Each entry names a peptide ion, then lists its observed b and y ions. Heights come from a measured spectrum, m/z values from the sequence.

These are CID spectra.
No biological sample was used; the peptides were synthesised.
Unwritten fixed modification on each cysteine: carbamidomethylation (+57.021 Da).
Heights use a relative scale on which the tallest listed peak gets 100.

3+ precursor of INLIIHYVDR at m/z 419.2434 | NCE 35
175.119	1	y_1
195.111	1	y_3^2+
228.134	13	b_2
276.642	1	y_4^2+
290.146	1	y_2
341.218	5	b_3
345.172	5	y_5^2+
352.726	2	b_6^2+
389.214	1	y_3
401.714	38	y_6^2+
434.258	1	b_7^2+
454.302	1	b_4
458.256	17	y_7^2+
483.792	1	b_8^2+
514.798	100	y_8^2+
541.306	1	b_9^2+
552.278	4	y_4
567.386	1	b_5
571.819	31	y_9^2+
689.337	2	y_5
704.445	1	b_6
802.421	1	y_6
915.505	1	y_7

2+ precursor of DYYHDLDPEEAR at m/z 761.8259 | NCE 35
246.156	5	y_2
279.098	1	b_2
375.199	3	y_3
404.169	1	b_6^2+
415.206	1	y_7^2+
442.161	1	b_3
461.682	1	b_7^2+
472.720	1	y_8^2+
504.241	1	y_4
510.209	1	b_8^2+
541.249	31	y_9^2+
579.220	8	b_4
601.294	100	y_5
622.781	10	y_10^2+
639.251	1	b_10^2+
674.770	1	b_11^2+
694.247	13	b_5
704.312	17	y_11^2+
716.321	15	y_6
807.331	13	b_6
829.405	16	y_7
922.358	58	b_7
944.432	33	y_8
1019.411	1	b_8
1081.491	11	y_9
1148.453	2	b_9
1244.554	1	y_10
1277.496	5	b_10
1348.533	1	b_11

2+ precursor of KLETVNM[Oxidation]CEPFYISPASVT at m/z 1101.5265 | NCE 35
371.229	2	b_3
377.203	1	y_4
472.277	1	b_4
474.256	39	y_5
561.252	51	b_9^2+
561.288	51	y_6
571.345	12	b_5
674.372	6	y_7
683.312	2	b_11^2+
685.388	3	b_6
764.844	3	b_12^2+
821.386	8	b_13^2+
832.423	5	b_7
837.435	12	y_8
864.902	18	b_14^2+
913.429	10	b_15^2+
948.947	27	b_16^2+
984.504	12	y_9
992.454	26	b_8
992.463	26	b_17^2+
1041.997	64	b_18^2+
1081.556	36	y_10
1121.497	41	b_9
1210.599	4	y_11
1218.549	2	b_10
1365.618	35	b_11
1370.630	4	y_12
1517.665	3	y_13
1528.681	23	b_12
1631.708	9	y_14
1641.765	100	b_13
1728.797	56	b_14
1730.776	30	y_15
1825.850	1	b_15
1831.824	2	y_16
1896.887	1	b_16
1960.867	1	y_17
1983.919	1	b_17

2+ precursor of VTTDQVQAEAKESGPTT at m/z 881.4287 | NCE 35
302.171	1	b_3
318.166	14	y_3
375.187	14	y_4
395.701	1	y_8^2+
417.198	6	b_4
460.222	1	y_9^2+
462.219	12	y_5
545.257	14	b_5
586.301	1	b_11^2+
591.262	15	y_6
609.304	9	y_12^2+
644.325	31	b_6
650.823	1	b_12^2+
673.333	10	y_13^2+
694.339	2	b_13^2+
719.357	84	y_7
722.849	3	b_14^2+
730.847	2	y_14^2+
771.376	6	b_15^2+
772.384	55	b_7
781.371	20	y_15^2+
790.394	100	y_8
821.900	57	b_16^2+
831.894	8	y_16^2+
843.421	29	b_8
919.437	74	y_9
972.463	44	b_9
990.474	98	y_10
1043.500	42	b_10
1118.532	92	y_11
1171.595	13	b_11
1217.601	36	y_12
1300.638	45	b_12
1345.659	10	y_13
1387.670	62	b_13
1444.691	44	b_14
1460.686	5	y_14
1541.744	1	b_15
1561.734	2	y_15
1642.792	1	b_16

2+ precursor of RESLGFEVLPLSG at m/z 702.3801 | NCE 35
276.155	1	y_3
286.151	1	b_2
373.183	47	b_3
373.208	47	y_4
410.203	1	b_7^2+
459.738	2	b_8^2+
486.267	16	b_4
486.292	16	y_5
516.280	5	b_9^2+
543.289	1	b_5
564.806	13	b_10^2+
585.361	1	y_6
621.348	20	b_11^2+
664.864	37	b_12^2+
690.357	3	b_6
714.403	2	y_7
819.400	4	b_7
861.472	1	y_8
918.468	24	b_8
918.493	24	y_9
1031.552	100	b_9
1031.577	100	y_10
1118.609	1	y_11
1128.605	1	b_10
1241.689	3	b_11
1328.721	1	b_12

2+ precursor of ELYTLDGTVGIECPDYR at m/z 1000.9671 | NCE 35
338.182	15	y_2
406.197	1	b_3
453.209	1	y_3
507.245	2	b_4
550.262	30	y_4
605.282	1	y_10^2+
620.329	4	b_5
633.793	1	y_11^2+
691.306	1	y_12^2+
710.293	46	y_5
735.356	10	b_6
747.848	1	y_13^2+
792.377	2	b_7
798.372	4	y_14^2+
839.335	69	y_6
879.904	10	y_15^2+
893.425	7	b_8
936.446	3	y_16^2+
952.419	18	y_7
992.494	2	b_9
1009.441	100	y_8
1049.515	9	b_10
1108.509	35	y_9
1162.599	18	b_11
1209.557	9	y_10
1266.578	35	y_11
1291.642	15	b_12
1381.605	35	y_12
1451.672	20	b_13
1494.689	8	y_13
1548.725	1	b_14
1595.737	6	y_14
1663.752	6	b_15
1758.800	1	y_15
1826.815	4	b_16
1871.884	1	y_16

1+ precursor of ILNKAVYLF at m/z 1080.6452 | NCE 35
341.218	1	b_3
442.234	1	y_3
469.313	6	b_4
540.350	8	b_5
541.302	1	y_4
612.339	1	y_5
639.419	30	b_6
740.434	3	y_6
802.482	40	b_7
854.477	3	y_7
915.566	100	b_8
967.561	1	y_8

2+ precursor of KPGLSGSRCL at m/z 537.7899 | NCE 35
226.155	14	b_2
242.150	1	b_5^2+
283.176	1	b_3
292.133	3	y_2
314.177	1	b_7^2+
340.163	1	y_6^2+
392.227	2	b_8^2+
396.261	10	b_4
425.216	1	y_8^2+
448.234	2	y_3
472.243	15	b_9^2+
473.742	100	y_9^2+
483.293	6	b_5
592.287	15	y_5
627.346	1	b_7
679.319	37	y_6
783.447	3	b_8
792.403	12	y_7
849.425	51	y_8
943.478	1	b_9
946.477	62	y_9

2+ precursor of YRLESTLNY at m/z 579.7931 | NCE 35
182.081	16	y_1
296.124	44	y_2
320.172	8	b_2
325.169	1	b_5^2+
375.693	1	b_6^2+
409.208	14	y_3
432.235	9	b_7^2+
433.256	4	b_3
489.256	61	b_8^2+
498.261	2	y_8^2+
510.256	6	y_4
562.298	100	b_4
597.288	11	y_5
649.330	12	b_5
726.330	3	y_6
750.378	25	b_6
839.415	9	y_7
863.462	96	b_7
977.505	62	b_8
995.516	1	y_8

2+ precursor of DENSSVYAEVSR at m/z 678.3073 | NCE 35
245.077	6	b_2
262.151	11	y_2
359.120	5	b_3
361.219	14	y_3
412.219	1	y_7^2+
446.152	11	b_4
455.735	1	y_8^2+
490.262	22	y_4
499.251	1	y_9^2+
533.184	6	b_5
556.273	8	y_10^2+
561.299	29	y_5
620.794	1	y_11^2+
632.252	20	b_6
724.362	100	y_6
795.316	8	b_7
823.431	29	y_7
866.353	9	b_8
910.463	23	y_8
995.395	8	b_9
997.495	11	y_9
1094.464	11	b_10
1111.538	11	y_10
1181.496	4	b_11